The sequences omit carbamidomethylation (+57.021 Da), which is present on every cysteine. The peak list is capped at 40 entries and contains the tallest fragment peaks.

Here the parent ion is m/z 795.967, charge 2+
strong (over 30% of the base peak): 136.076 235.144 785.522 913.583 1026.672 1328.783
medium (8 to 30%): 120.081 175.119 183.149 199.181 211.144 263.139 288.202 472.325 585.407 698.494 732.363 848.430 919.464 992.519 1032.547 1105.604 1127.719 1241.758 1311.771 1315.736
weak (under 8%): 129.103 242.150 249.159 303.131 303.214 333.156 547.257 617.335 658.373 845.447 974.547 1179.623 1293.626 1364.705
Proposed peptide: VYSNTIQSIIAIIR
Probability: 0.99
PTMs: none
Formula: C72H123N19O21
Backbone bonds with an ion: 11 of 13
Assigned peaks: immonium Y = 136.076, y1 = 175.119, a2 = 235.144, IQ internal = 242.150, b2 = 263.139, y2 = 288.202, SNT internal = 303.131, y4 = 472.325, b5-H2O = 547.257, y5 = 585.407, y6 = 698.494, y7 = 785.522, y8 = 913.583, y9 = 1026.672, y10 = 1127.719, y11 = 1241.758, y12-NH3 = 1311.771, y12 = 1328.783

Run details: The sample derives from Homo sapiens. Sample conditions: run type: fraction series; strain: Hep3B; material: cells; health: hepatocellular carcinoma; method: Q Exactive, data-dependent LC-MS/MS; fraction: fraction 21. The spectra were recorded with HCD fragmentation.